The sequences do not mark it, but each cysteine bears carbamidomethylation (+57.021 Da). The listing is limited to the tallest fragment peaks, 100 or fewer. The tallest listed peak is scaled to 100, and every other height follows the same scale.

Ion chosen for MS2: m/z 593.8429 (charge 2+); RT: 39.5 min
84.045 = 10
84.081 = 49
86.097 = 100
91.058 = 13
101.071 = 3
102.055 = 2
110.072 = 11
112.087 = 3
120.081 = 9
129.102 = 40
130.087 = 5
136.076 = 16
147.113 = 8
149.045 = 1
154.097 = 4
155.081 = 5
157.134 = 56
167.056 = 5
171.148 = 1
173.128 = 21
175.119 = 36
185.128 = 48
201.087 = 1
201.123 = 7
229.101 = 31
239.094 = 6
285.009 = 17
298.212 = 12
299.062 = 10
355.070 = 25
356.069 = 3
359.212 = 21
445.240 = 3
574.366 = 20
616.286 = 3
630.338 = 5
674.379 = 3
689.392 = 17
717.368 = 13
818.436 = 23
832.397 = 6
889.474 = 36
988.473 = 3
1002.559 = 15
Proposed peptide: ALLAEDSALKR (confidence 99%)
Explained intensity: 59% | Measured neutral mass: 1185.671 Da | Order not shown by the fragments: A1-L2, S7-K10
Peak assignments:
175.119  y1 +R
574.366  y5
689.392  y6 +D
818.436  y7 +E
889.474  y8 +A
445.240  y8²⁺
1002.559  y9 +L
185.128  b2 +AL
298.212  b3 +L
157.134  a2
201.087  int. AE
84.045  imm(E-H2O)
84.081  imm(K-NH3)
86.097  imm(L/I)
102.055  imm(E)
112.087  imm(R-NH3)

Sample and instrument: Species of origin: Arabidopsis thaliana. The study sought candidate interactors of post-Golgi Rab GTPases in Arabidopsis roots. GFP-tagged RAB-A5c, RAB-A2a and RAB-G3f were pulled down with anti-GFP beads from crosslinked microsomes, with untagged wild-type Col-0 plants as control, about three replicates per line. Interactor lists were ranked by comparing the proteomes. Protease used: trypsin. Mass spectrometer: Q Exactive.